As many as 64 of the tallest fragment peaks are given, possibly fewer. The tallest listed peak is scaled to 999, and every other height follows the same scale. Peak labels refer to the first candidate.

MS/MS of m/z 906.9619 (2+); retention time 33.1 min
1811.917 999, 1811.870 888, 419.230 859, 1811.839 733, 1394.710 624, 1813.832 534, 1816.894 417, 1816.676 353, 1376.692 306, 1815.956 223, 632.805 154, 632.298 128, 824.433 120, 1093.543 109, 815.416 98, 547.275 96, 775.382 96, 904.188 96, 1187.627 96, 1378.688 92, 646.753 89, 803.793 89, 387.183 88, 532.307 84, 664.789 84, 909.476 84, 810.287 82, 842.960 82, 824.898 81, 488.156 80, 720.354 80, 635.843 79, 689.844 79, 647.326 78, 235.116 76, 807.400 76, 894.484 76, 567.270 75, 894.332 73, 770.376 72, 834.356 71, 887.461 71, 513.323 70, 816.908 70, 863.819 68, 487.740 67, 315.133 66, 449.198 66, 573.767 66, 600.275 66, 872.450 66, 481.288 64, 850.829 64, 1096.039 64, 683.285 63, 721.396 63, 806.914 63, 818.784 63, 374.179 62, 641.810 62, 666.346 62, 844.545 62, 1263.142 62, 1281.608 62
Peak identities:
419.230 → y4
1093.543 → b11
547.275 → b11++
1394.710 → b14
824.433 → b17++
775.382 → b8-H2O
632.805 → b13-NH3++
1376.692 → b14-H2O
815.416 → b17-H2O++
Interpretation: VQSGIHGNATQTSIPGVF
ID confidence: tentative

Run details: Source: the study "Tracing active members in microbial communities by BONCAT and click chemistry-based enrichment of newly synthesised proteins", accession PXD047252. Organisms in this study: Saccharomyces cerevisiae and Escherichia coli str. K-12 substr. W3110. Protease used: trypsin. Mass spectrometer used: Bruker Daltonics timsTOF series.